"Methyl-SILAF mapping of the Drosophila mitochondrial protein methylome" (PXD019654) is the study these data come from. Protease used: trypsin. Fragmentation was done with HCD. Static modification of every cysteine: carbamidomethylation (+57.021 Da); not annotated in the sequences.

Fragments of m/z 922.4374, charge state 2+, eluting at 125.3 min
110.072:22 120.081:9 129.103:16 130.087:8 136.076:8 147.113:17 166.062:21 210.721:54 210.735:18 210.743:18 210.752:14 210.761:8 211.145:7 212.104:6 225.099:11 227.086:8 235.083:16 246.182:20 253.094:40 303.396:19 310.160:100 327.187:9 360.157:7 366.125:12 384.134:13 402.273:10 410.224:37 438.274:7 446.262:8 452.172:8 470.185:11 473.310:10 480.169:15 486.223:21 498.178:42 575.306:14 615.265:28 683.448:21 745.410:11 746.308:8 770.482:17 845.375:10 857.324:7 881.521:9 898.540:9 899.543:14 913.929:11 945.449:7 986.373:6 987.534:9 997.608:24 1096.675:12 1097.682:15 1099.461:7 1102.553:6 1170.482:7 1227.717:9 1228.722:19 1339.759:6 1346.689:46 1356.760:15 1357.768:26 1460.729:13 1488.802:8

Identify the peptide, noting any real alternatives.
1) [Formyl]-HSMNPFDEIAVEEAVK - 85%

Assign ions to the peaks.
imm. H	110.072
imm. F	120.081
y1-H2O	129.103
y1-NH3	130.087
y1	147.113
b1	166.062
a2	225.099
b2-H2O	235.083
y2	246.182
b2	253.094
int. PFD	360.157
b3-H2O	366.125
b3	384.134
y4	446.262
a4	470.185
b4-H2O	480.169
b4	498.178
y5	575.306
y7	745.410
b7	857.324
b8	986.373
y9	987.534
b9	1099.461
b10	1170.482
y12	1346.689
y13	1460.729

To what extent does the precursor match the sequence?
Theoretical m/z = 922.4302, thus error = +7.8 ppm.

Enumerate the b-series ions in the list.
b1, b2, b3, b4, b7, b8, b9 and b10.